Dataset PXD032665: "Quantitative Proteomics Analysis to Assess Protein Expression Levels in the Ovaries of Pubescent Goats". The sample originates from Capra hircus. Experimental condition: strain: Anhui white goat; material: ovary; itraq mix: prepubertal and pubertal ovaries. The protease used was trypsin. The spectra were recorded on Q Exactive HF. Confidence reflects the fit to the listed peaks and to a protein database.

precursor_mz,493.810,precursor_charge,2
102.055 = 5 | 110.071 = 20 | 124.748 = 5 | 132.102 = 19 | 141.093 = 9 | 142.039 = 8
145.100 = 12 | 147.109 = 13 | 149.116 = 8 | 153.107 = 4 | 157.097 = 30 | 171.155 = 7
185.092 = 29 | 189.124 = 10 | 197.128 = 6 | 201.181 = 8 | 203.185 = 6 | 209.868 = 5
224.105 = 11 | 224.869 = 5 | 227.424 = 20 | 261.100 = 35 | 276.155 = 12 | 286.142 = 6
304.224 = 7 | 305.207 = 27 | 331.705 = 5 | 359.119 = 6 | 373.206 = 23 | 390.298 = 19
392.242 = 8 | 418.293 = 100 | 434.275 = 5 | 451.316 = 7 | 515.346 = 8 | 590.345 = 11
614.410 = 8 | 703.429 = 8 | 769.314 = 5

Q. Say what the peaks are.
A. y1 = 132.102, y2 = 189.124, y3 = 276.155, y4 = 373.206, b1 = 418.293, b2 = 515.346, b3 = 614.410, a1 = 390.298

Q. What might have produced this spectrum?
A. {"[iTRAQ8plex]-IPVPSGI": 0.99}

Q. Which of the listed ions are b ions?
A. b1, b2 and b3.

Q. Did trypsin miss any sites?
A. None.

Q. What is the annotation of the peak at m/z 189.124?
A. It is y2 at m/z 189.124: the last 2 residues (GI), charge 1+.

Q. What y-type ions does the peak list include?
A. y1, y2, y3 and y4.